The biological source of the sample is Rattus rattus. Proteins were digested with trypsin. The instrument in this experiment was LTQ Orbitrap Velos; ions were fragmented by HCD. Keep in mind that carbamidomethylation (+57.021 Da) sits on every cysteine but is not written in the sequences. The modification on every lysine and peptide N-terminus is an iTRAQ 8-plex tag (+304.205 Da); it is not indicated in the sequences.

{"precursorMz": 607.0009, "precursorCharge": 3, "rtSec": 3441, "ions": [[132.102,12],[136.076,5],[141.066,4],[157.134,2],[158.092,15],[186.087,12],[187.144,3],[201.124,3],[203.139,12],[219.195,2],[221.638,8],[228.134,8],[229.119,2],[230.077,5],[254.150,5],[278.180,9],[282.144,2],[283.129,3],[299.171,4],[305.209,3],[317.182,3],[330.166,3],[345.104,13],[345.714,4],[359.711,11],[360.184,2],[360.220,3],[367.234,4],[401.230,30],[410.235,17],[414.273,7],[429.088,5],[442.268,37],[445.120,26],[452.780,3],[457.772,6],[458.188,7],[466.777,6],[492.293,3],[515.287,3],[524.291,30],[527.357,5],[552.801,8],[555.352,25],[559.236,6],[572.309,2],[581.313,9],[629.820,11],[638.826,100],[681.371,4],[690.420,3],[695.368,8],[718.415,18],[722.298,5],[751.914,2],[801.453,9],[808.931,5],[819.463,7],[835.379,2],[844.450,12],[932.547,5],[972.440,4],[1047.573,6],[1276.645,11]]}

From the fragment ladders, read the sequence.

The neutral mass calculated from the precursor m/z 607.0009 and charge 3+ is 1817.981 Da.

Reading from the C-terminal end, the y series starts at water plus a proton (19.018):
y1 132.102: +113.084 = L/I
y2 203.139: +71.037 = A
y3 317.182: +114.043 = N
From: last y ion; to: whole peptide (MH+); difference: 1501.81 = a stretch of undetermined residues

b-ion series, N-terminus onward, starting at 1.007 (a proton):
b1 442.268: +441.261 = H with the terminal +304.21
b2 555.352: +113.084 = L/I
b3 718.415: +163.063 = Y
b4 819.463: +101.048 = T
b5 932.547: +113.084 = L/I
b6 1047.573: +115.026 = D
b(n) 1276.645: +229.072 = a gap that could be D + N

The complement of y 317.182 lies 226.17 from b 1276.645: tentatively L/I + L/I

From these steps alone: HLYTLD[229.072 Da][226.17 Da]NAL. L stands for leucine or isoleucine, which have the same mass.

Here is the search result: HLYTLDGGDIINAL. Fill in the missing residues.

229.072 Da is GGD, whose residues add up to 229.070.
226.17 Da is II, whose residues add up to 226.168.
Peptide mass: 1817.983 Da (calculated).

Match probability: 99%
Interpreted peaks: 638.826 b9++ | 442.268 b1 | 401.230 b4-H2O++ | 524.291 b6++ | 555.352 b2 | 718.415 b3 | 410.235 b4++ | 158.092 NA-CO internal | 345.104 DGGD internal | 132.102 y1 | 844.450 b13++ | 186.087 NA internal | 203.139 y2 | 1276.645 b9 | 359.711 b3++ | 629.820 b9-H2O++ | 278.180 b2++ | 581.313 b8++ | 801.453 b4-H2O | 695.368 b10++ | 221.638 b1++ | 552.801 b7++ | 228.134 IN internal | 414.273 a1 | 819.463 b4 | 457.772 b5-H2O++ | 466.777 b5++ | 1047.573 b6 | 808.931 b12++ | 230.077 DGG internal | 932.547 b5 | 527.357 a2 | 136.076 imm Y | 299.171 y3-H2O | 305.209 intact tag | 690.420 a3 | 330.166 TLD internal | 515.287 b6-H2O++ | 201.124 LD-CO internal | 317.182 y3 | 751.914 b11++ | 229.119 LD internal | 572.309 b8-H2O++